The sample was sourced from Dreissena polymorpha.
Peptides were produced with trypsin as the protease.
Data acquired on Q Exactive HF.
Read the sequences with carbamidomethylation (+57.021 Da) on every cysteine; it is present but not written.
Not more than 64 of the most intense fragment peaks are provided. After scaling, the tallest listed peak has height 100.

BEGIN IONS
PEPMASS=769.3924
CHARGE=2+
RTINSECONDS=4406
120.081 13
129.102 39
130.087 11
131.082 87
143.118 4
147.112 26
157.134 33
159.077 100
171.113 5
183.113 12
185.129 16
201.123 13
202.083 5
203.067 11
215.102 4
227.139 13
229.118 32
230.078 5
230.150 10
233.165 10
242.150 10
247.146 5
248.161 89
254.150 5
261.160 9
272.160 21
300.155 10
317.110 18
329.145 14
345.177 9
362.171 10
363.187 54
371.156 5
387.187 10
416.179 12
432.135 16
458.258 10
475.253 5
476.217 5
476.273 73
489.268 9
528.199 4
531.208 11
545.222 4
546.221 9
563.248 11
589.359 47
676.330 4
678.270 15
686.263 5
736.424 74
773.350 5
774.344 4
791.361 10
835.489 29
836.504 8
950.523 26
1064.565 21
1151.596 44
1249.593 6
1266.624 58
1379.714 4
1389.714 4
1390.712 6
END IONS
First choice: SALDSNDVFILDTK (confidence 99%)
Mods: none | Molecular formula: C67H108N16O25 | Theoretical neutral mass: 1536.7672 Da | Precursor error: +2.0 ppm | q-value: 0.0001 | Order not fixed by the main ion series: S1-A2
Annotation:
* 120.081 = imm. F
* 129.102 = y1-18
* 130.087 = y1-17
* 131.082 = a2
* 147.112 = y1
* 157.134 = int(AL-28)
* 159.077 = b2
* 185.129 = int(AL)
* 201.123 = int(LD-28)
* 202.083 = int(SN)
* 203.067 = int(DS)
* 215.102 = int(DV)
* 229.118 = int(LD)
* 230.078 = int(ND)
* 230.150 = y2-18
* 233.165 = int(FI-28)
* 247.146 = int(VF)
* 248.161 = y2
* 254.150 = b3-18
* 261.160 = int(FI)
* 272.160 = b3
* 300.155 = int(ALD)
* 317.110 = int(DSN)
* 329.145 = int(NDV)
* 345.177 = y3-18
* 362.171 = int(DVF)
* 363.187 = y3
* 387.187 = b4
* 416.179 = int(SNDV)
* 432.135 = int(DSND)
* 458.258 = y4-18
* 475.253 = int(DVFI)
* 476.217 = int(NDVF)
* 476.273 = y4
* 489.268 = int(FILD)
* 589.359 = y5
* 686.263 = b7-17
* 736.424 = y6
* 835.489 = y7
* 950.523 = y8
* 1064.565 = y9
* 1151.596 = y10
* 1249.593 = y11-17
* 1266.624 = y11
* 1379.714 = y12